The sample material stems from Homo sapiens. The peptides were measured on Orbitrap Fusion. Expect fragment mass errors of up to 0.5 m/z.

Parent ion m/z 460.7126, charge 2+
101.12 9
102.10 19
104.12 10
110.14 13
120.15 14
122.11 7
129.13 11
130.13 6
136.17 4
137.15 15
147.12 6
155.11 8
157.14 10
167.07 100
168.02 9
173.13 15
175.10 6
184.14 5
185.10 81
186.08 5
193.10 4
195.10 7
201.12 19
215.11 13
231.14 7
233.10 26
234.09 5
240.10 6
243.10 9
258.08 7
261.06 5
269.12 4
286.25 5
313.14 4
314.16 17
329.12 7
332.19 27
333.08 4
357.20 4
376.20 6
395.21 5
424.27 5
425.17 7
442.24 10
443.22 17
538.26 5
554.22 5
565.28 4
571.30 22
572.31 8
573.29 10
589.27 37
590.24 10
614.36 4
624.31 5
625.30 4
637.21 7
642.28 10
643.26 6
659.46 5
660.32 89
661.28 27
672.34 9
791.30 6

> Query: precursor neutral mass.
The neutral mass is 919.411 Da, from (m/z − 1.00728) × 2.

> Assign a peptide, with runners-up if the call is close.
EMAEQFR(+10) - secure

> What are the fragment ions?
| m/z | ion |
|---|---|
| 185.10 | y1 |
| 589.27 | y4 |
| 660.32 | y5 |
| 791.30 | y6 |
| 261.06 | b2 |
| 167.07 | y1-H2O |
| 442.24 | y3-H2O |
| 642.28 | y5-H2O |
| 243.10 | b2-H2O |
| 102.10 | a1 |
| 233.10 | a2 |
| 314.16 | y2-H2O or b3-H2O |
| 332.19 | y2 or b3 |
| 443.22 | y3-NH3 or b4-H2O |
| 571.30 | y4-H2O or b5-H2O |
| 104.12 | imm(M) |
| 120.15 | imm(F) |
| 590.24 | y4 M+1 |
| 661.28 | y5 M+1 |

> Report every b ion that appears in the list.
b2.

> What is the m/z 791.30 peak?
mz=791.30; ion=y6; description=the last 6 residues (MAEQFR), charge 1+